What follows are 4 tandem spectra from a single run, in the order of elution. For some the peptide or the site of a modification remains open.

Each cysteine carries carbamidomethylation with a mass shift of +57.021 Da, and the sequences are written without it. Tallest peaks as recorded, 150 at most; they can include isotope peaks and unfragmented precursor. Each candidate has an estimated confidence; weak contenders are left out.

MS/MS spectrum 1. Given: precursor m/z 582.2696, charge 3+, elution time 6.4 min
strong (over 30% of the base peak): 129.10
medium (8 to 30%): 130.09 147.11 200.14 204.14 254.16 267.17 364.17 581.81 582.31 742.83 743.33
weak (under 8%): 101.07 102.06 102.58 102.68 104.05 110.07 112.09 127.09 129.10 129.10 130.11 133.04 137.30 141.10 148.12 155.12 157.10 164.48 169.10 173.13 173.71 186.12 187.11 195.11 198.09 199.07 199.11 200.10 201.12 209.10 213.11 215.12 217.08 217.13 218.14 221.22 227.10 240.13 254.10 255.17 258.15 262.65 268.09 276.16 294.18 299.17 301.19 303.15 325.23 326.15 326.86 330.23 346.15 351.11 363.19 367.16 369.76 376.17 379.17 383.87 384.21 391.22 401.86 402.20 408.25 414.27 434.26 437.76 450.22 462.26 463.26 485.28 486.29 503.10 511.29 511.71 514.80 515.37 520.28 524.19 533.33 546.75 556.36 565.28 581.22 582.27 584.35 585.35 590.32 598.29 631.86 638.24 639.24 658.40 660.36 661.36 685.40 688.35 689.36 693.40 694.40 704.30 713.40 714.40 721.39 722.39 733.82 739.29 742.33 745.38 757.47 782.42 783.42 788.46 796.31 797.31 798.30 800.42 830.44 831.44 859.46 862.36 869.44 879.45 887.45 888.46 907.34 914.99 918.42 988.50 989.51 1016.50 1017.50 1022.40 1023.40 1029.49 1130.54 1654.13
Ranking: {"MKPRHAPEGTGGCCGK selected as M+2": "very strong, 99%"}
Share of listed intensity explained: 53%; Backbone bonds with an ion: 9 of 15; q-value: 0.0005; Taxon: Mus musculus
What each peak is: 102.06 (imm E), 104.05 (imm M), 110.07 (imm H), 112.09 (imm R-NH3), 129.10 (y1-H2O), 130.09 (y1-NH3), 130.11 (y1-H2O+i), 133.04 (imm C(cam)), 147.11 (y1), 148.12 (y1+i), 186.12 (y2-H2O), 187.11 (y2-NH3), 204.14 (y2), 346.15 (y3-H2O), 364.17 (y3), 391.22 (int(PRH)), 462.26 (int(PRHA)), 463.26 (int(PRHA)+i), 511.71 (y10^2), 524.19 (y4), 638.24 (y6), 639.24 (y6+i), 688.35 (int(PRHAPE)), 689.36 (int(PRHAPE)+i), 693.40 (a6), 694.40 (a6+i), 721.39 (b6), 722.39 (b6+i), 733.82 (y14-NH3^2), 739.29 (y7), 742.33 (y14^2), 742.83 (y14^2+i), 743.33 (y14^2+2i), 796.31 (y8), 797.31 (y8+i), 907.34 (y9-H2O), 1022.40 (y10), 1023.40 (y10+i)

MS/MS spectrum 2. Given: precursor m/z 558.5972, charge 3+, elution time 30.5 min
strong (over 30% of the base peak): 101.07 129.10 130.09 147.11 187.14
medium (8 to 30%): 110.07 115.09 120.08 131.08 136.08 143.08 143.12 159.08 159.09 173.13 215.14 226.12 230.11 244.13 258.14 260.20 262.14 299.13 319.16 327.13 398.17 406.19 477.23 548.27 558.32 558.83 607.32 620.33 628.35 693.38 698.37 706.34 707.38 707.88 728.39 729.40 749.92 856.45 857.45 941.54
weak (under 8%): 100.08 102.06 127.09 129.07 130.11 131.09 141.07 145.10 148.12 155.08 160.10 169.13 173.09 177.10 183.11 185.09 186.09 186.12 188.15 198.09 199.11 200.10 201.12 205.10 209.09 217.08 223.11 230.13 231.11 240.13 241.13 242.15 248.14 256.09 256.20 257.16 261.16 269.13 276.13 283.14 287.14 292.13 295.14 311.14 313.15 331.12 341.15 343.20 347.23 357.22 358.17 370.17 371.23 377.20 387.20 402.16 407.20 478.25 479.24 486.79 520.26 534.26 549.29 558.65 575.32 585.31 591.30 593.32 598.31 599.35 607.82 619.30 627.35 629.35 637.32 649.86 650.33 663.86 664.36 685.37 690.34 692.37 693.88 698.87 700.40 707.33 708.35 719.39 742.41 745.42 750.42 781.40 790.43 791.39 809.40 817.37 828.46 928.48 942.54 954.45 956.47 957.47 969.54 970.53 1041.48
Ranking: {"TGQAAGFSYTDANKN[Deamidated]K": "moderate, 65%", "TGQAAGFSYTDAN[Deamidated]KNK": "very weak, 10%"}
Same sequence; the site is what is uncertain.
What each peak is (best match): 101.07 (imm Q), 120.08 (imm F), 129.10 (y1-H2O), 130.09 (y1-NH3), 130.11 (y1-H2O+i), 131.08 (a2), 131.09 (y1-NH3+i), 136.08 (imm Y), 141.07 (b2-H2O), 147.11 (y1), 148.12 (y1+i), 159.08 (b2), 200.10 (int(AAG)), 244.13 (y4-NH3^2), 262.14 (y2), 269.13 (b3-H2O), 276.13 (int(AGF)), 287.14 (b3), 292.13 (int(GFS)), 341.15 (b4-NH3), 358.17 (b4), 387.20 (y7-H2O^2), 402.16 (int(TDAN)), 575.32 (y5), 690.34 (y6), 791.39 (y7), 954.45 (y8), 1041.48 (y9)

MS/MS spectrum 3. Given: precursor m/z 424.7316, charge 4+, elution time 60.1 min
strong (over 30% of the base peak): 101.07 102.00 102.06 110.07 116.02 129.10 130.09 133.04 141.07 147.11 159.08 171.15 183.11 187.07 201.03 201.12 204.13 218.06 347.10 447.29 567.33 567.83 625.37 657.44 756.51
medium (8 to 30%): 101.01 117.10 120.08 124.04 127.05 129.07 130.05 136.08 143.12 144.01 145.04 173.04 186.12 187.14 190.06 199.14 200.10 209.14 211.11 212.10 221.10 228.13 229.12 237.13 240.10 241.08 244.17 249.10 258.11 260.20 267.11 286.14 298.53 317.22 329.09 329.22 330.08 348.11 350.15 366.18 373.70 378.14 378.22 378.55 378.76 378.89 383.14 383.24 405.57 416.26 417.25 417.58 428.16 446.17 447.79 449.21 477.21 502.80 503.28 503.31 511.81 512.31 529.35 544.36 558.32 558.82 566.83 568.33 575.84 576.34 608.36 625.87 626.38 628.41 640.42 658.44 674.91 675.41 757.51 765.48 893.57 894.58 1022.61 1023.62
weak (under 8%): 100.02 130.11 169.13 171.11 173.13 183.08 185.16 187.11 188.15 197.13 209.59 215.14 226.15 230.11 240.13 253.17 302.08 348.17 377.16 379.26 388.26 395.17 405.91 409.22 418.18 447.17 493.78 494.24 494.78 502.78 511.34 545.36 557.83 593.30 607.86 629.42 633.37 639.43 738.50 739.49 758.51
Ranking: {"CGEVVQEHVIRALGK selected as M+1": "very strong, 99%"}
Share of listed intensity explained: 68%; Backbone bonds with an ion: 13 of 14; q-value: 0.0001; Taxon: Mus musculus
What each peak is: 101.07 (imm Q), 102.06 (imm E), 110.07 (imm H), 129.10 (y1-H2O), 130.09 (y1-NH3), 130.11 (y1-H2O+i), 133.04 (a1), 143.12 (int(LG-CO)), 147.11 (y1), 159.08 (int(GE-CO)), 171.11 (int(LG)), 171.15 (int(VV-CO)), 186.12 (y2-H2O), 187.07 (int(GE)), 187.11 (y2-NH3), 190.06 (a2), 199.14 (int(VV)), 201.12 (int(EV-CO)), 204.13 (y2), 209.14 (int(HV-CO)), 211.11 (int(EV-H2O)), 218.06 (b2), 228.13 (int(VQ)), 229.12 (int(EV)), 230.11 (int(QE-CO)), 237.13 (int(HV)), 240.10 (int(QE-H2O)), 249.10 (int(EH-H2O)), 258.11 (int(QE)), 267.11 (int(EH)), 286.14 (int(GEV)), 298.53 (y8^3), 317.22 (y3), 329.09 (b3-H2O), 329.22 (y6^2), 347.10 (b3), 348.11 (b3+i), 348.17 (int(EHV-H2O)), 366.18 (int(EHV)), 377.16 (int(QEH-H2O)), 378.76 (y7^2), 379.26 (y7^2+i), 388.26 (y4), 395.17 (int(QEH)), 417.25 (y11^3), 417.58 (y11^3+i), 418.18 (a4), 428.16 (b4-H2O), 446.17 (b4), 447.17 (b4+i), 447.29 (y8^2), 447.79 (y8^2+i), 494.24 (int(VQEH)), 502.80 (y9-H2O^2), 503.31 (y9-H2O^2+i), 511.81 (y9^2), 512.31 (y9^2+i), 544.36 (y5), 545.36 (y5+i), 566.83 (y10-H2O^2), 567.33 (y10-NH3^2), 567.83 (y10-NH3^2+i), 568.33 (y10-NH3^2+2i), 575.84 (y10^2), 576.34 (y10^2+i), 625.37 (y11^2), 625.87 (y11^2+i), 626.38 (y11^2+2i), 640.42 (y6-NH3), 657.44 (y6), 658.44 (y6+i), 674.91 (y12^2), 675.41 (y12^2+i), 739.49 (y7-NH3), 756.51 (y7), 757.51 (y7+i), 758.51 (y7+2i), 893.57 (y8), 894.58 (y8+i), 1022.61 (y9), 1023.62 (y9+i)

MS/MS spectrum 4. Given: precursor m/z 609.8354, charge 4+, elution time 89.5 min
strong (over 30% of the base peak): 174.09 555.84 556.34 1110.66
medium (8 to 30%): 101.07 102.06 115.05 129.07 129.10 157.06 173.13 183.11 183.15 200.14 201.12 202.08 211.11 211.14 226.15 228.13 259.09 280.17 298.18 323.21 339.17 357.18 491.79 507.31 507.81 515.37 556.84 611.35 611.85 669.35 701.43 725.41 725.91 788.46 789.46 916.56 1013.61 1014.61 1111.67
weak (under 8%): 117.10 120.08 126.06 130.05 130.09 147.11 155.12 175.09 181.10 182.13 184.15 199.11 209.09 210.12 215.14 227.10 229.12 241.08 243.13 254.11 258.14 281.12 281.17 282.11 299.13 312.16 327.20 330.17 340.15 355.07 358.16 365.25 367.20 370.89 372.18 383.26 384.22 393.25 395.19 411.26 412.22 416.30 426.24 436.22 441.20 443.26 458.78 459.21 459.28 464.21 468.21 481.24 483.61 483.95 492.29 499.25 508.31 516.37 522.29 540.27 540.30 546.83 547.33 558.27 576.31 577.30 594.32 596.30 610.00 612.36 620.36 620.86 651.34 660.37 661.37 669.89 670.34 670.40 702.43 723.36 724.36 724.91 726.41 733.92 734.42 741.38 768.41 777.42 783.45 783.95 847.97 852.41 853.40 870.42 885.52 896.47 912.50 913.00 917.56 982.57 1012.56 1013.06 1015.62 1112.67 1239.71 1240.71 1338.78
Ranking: {"NSPLSIEEVQVEPPKSGEVRIK selected as M+1": "very strong, 99%"}
Share of listed intensity explained: 82%; Backbone bonds with an ion: 18 of 21; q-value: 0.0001; Taxon: Mus musculus
What each peak is: 101.07 (imm Q), 102.06 (imm E), 129.10 (y1-H2O), 130.09 (y1-NH3), 147.11 (y1), 173.13 (int(LS-CO)), 174.09 (a2), 175.09 (a2+i), 183.11 (int(LS-H2O)), 183.15 (int(PL-CO)), 184.15 (int(PL-CO)+i), 199.11 (int(EP-CO)), 200.14 (y3-NH3^2), 201.12 (int(LS)), 202.08 (b2), 209.09 (int(EP-H2O)), 211.11 (int(EV-H2O)), 211.14 (int(PL)), 215.14 (int(IE-CO)), 226.15 (int(PK)), 227.10 (int(EP)), 228.13 (int(VQ)), 229.12 (int(EV)), 241.08 (int(EE-H2O)), 243.13 (int(IE)), 259.09 (int(EE)), 280.17 (int(SPL-H2O)), 281.12 (b3-H2O), 281.17 (int(SPL-H2O)+i), 282.11 (b3-NH3), 298.18 (int(SPL)), 299.13 (b3), 312.16 (int(SIE-H2O)), 323.21 (int(PPK)), 327.20 (int(VQV)), 330.17 (int(SIE)), 339.17 (int(EVQ-H2O)), 340.15 (int(EEV-H2O)), 357.18 (int(EVQ)), 358.16 (int(EEV)), 370.89 (y10^3), 372.18 (int(IEE)), 384.22 (a4), 395.19 (b4-NH3), 411.26 (int(PLSI)), 412.22 (b4), 416.30 (y3), 458.78 (y8^2), 459.21 (int(SIEE)), 459.28 (y8^2+i), 481.24 (b5-H2O), 499.25 (b5), 507.31 (y9^2), 507.81 (y9^2+i), 508.31 (y9^2+2i), 515.37 (y4), 516.37 (y4+i), 540.30 (int(PLSIE)), 546.83 (y10-H2O^2), 547.33 (y10-H2O^2+i), 555.84 (y10^2), 556.34 (y10^2+i), 556.84 (y10^2+2i), 594.32 (b6-H2O), 596.30 (int(PPKSGE)), 620.36 (y11^2), 620.86 (y11^2+i), 669.35 (int(PLSIEE)), 669.89 (y12^2), 701.43 (y6), 702.43 (y6+i), 723.36 (b7-H2O), 724.36 (b7-NH3), 724.91 (y13-H2O^2), 725.41 (y13-NH3^2), 725.91 (y13-NH3^2+i), 726.41 (y13-NH3^2+2i), 733.92 (y13^2), 734.42 (y13^2+i), 741.38 (b7), 783.45 (y14^2), 783.95 (y14^2+i), 788.46 (y7), 789.46 (y7+i), 847.97 (y15^2), 852.41 (b8-H2O), 853.40 (b8-NH3), 870.42 (b8), 912.50 (y16^2), 913.00 (y16^2+i), 916.56 (y8), 917.56 (y8+i), 1012.56 (y18^2), 1013.06 (y18^2+i), 1013.61 (y9), 1014.61 (y9+i), 1015.62 (y9+2i), 1110.66 (y10), 1111.67 (y10+i), 1112.67 (y10+2i), 1239.71 (y11), 1240.71 (y11+i), 1338.78 (y12)

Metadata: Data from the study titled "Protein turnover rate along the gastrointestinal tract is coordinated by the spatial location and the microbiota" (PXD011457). Sample source (organism): Mus musculus. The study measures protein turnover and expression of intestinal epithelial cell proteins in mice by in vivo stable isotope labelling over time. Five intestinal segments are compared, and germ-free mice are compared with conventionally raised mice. Proteolytic enzyme: trypsin. Method used for fragmentation: HCD.